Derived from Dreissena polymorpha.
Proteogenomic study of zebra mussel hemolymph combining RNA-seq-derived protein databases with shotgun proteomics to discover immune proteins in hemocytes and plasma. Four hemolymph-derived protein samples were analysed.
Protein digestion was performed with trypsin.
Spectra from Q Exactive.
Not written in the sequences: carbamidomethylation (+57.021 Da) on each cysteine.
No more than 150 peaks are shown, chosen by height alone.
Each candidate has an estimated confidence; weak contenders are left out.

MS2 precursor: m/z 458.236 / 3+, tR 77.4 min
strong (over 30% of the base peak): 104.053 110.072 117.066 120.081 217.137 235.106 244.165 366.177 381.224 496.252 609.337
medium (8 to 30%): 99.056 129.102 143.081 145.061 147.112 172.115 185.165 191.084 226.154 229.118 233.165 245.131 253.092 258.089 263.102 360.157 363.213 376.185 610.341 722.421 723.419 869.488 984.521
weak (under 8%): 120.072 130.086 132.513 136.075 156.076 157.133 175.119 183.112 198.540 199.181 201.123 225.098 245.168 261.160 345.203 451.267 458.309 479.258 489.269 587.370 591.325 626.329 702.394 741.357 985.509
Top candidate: GSMLDFLLDHPK (99%)
Modifications: none
Calculated mass: 1371.6857 Da
Matched intensity: 84%
Bonds covered: 9 of 11
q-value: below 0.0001
Neutral mass: 1371.686 Da
Order not shown by the fragments: G1-S2, M3-L4
Assignments:
104.053 M immonium
110.072 H immonium
117.066 a2+
120.081 F immonium
129.102 y1-H2O+
130.086 y1-NH3+
145.061 b2+
147.112 y1+
201.123 int. LD-CO
217.137 int. ML-CO
225.098 int. DH-CO
226.154 y2-H2O+
229.118 int. LD
233.165 int. FL-CO
235.106 int. DF-CO
244.165 y2+
245.131 int. ML
245.168 y2+ isotope
253.092 int. DH
258.089 b3-H2O+
261.160 int. FL
263.102 int. DF
360.157 int. MLD
363.213 y3-H2O+
366.177 int. LDH
376.185 int. LDF
381.224 y3+
479.258 int. LLDH
489.269 int. LDFL
496.252 y4+
591.325 y5-H2O+
609.337 y5+
610.341 y5+ isotope
722.421 y6+
723.419 y6+ isotope
869.488 y7+
984.521 y8+